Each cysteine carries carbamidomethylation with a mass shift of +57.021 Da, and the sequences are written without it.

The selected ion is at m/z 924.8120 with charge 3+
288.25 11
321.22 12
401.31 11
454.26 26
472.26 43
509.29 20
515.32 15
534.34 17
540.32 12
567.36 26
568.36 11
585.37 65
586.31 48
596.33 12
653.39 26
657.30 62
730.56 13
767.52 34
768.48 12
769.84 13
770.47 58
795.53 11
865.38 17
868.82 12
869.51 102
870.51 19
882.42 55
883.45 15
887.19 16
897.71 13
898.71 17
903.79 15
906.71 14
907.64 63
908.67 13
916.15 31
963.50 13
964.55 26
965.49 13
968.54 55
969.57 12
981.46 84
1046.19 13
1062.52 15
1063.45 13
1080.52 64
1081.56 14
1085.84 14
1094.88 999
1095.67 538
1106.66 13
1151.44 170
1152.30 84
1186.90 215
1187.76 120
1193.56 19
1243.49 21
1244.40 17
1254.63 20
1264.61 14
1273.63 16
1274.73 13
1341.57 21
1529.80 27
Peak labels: 964.55 is y18^2+ | 1094.88 is y20^2+ | 1151.44 is y21^2+ | 1186.90 is y22^2+ | 472.26 is b5 | 585.37 is b6 | 770.47 is y14-18^2+ | 454.26 is b5-18 | 567.36 is b6-18 | 568.36 is b6-18 isotope
Candidate peptides:
* TDAIAIPYGVTIDFDSLNAPHTATLR	90%
Mods: none
Molecular formula: C124H194N32O40
Calculated mass: 2771.4130 Da
Mass error: +0.4 ppm
Explained intensity: 46%
Bond coverage: 4 of 25
Order not shown by the fragments: T1-I4, P7-Y8, G9-R26

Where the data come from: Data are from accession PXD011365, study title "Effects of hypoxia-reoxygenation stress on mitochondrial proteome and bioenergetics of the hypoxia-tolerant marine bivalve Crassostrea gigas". Biological source: Magallana gigas. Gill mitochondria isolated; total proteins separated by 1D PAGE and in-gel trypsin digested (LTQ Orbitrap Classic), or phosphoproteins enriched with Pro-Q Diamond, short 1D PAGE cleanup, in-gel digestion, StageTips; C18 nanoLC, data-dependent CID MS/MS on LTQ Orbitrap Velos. The digesting enzyme was trypsin. Fragments were measured at unit resolution, so match them within 0.5 m/z.